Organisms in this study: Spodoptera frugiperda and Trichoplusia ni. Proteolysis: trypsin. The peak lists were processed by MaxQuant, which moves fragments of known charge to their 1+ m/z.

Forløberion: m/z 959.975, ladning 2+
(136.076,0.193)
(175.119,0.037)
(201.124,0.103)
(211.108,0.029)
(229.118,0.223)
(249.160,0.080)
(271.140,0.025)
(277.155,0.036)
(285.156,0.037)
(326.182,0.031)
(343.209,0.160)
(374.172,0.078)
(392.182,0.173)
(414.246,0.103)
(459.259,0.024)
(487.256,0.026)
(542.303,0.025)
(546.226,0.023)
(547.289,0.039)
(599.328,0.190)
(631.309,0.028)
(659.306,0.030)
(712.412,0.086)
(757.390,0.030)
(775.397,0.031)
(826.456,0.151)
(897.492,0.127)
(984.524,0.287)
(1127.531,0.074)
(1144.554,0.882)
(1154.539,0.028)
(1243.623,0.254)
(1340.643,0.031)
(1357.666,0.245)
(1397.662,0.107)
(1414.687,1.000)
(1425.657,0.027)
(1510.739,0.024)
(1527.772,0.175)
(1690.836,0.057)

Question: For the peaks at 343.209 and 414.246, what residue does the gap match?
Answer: A difference of 71.037 is observed; it matches alanine (A), residue mass 71.037.

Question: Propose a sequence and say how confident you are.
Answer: EVYIGNVC(+57.02)SANLGQAPAR
Confidence: 0.99
Could also be: none

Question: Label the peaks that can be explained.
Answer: 175.119 is y1; 343.209 is y3; 414.246 is y4; 542.303 is y5; 599.328 is y6; 712.412 is y7; 826.456 is y8; 897.492 is y9; 984.524 is y10; 1144.554 is y11; 1243.623 is y12; 1357.666 is y13; 1414.687 is y14; 1527.772 is y15; 1690.836 is y16; 229.118 is b2; 392.182 is b3; 775.397 is b7; 326.182 is y3-NH3; 1127.531 is y11-NH3; 1340.643 is y13-NH3; 1397.662 is y14-NH3; 1510.739 is y15-NH3; 211.108 is b2-H2O; 374.172 is b3-H2O; 487.256 is b4-H2O; 659.306 is b6-NH3; 757.390 is b7-H2O; 201.124 is a2; 249.160 is YI-CO internal; 271.140 is GNV internal; 277.155 is YI internal; 285.156 is IGN internal; 136.076 is immonium Y

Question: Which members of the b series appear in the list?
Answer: b2, b3 and b7.

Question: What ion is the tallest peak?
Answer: Identity of m/z 1414.687: y14 - the last 14 residues (GNVCSANLGQAPAR), charge 1+.